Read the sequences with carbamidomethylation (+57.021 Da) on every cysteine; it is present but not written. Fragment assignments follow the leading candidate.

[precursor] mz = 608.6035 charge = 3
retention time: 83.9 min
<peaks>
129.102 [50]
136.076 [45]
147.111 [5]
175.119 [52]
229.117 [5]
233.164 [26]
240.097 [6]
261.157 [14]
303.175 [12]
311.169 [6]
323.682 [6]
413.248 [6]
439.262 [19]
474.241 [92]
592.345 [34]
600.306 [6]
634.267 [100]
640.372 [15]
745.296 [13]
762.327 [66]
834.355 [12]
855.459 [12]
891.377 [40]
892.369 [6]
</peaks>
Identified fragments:
m/z 175.119: y1 +R
m/z 303.175: y3 +GA
m/z 474.241: y5 +GN
m/z 634.267: y6 +C
m/z 762.327: y7 +Q
m/z 891.377: y8 +E
m/z 261.157: b2 +IF
m/z 834.355: b8
m/z 745.296: y7-17
m/z 233.164: a2
m/z 229.117: internal EV
Suggested sequence: IFNADGSEVEQCGNGAR (confidence 99%)
Error: -1.0 ppm
Share of listed intensity explained: 67%
Bond coverage: 8 of 16
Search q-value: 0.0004

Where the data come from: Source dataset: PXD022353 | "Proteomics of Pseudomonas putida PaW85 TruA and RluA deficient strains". Derived from Pseudomonas putida KT2440. The sample: strain: PaW85 (KT2440 isogenic); material: whole cells; genotype: truA deletion; medium: M9 glucose + casamino acids; time: mid-log phase. The protease used was trypsin. What were the spectra measured on? LTQ Orbitrap XL.